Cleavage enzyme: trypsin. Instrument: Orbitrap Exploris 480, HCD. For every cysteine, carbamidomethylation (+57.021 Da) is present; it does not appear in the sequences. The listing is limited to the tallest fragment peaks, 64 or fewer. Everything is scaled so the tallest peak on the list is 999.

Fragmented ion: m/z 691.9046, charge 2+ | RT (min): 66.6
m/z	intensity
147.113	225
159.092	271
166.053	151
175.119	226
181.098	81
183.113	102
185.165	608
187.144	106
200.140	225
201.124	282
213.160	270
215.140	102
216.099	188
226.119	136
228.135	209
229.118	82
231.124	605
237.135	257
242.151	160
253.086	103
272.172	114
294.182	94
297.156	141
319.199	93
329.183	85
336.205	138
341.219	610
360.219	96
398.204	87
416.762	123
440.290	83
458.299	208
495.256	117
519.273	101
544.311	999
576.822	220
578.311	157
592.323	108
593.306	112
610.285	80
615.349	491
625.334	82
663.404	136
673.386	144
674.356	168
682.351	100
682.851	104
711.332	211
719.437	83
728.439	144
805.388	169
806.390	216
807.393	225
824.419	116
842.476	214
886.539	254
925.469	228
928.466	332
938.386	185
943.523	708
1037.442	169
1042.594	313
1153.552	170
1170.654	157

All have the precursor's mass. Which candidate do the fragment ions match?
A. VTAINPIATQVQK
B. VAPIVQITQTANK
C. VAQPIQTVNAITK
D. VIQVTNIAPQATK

The answer is VIQVTNIAPQATK, option D. Matched b and y ions: 2 for A, 1 for B, 1 for C and 12 for D.

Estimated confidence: 0.99
Peaks accounted for: [(147.11, "y1"), (319.20, "y3"), (544.31, "y5"), (615.35, "y6"), (728.44, "y7"), (842.48, "y8"), (943.52, "y9"), (1042.59, "y10"), (1170.65, "y11"), (213.16, "b2"), (341.22, "b3"), (440.29, "b4"), (576.82, "y11-H2O(2+)"), (185.17, "a2"), (297.16, "int APQ"), (329.18, "int QVT"), (398.20, "int PQAT")]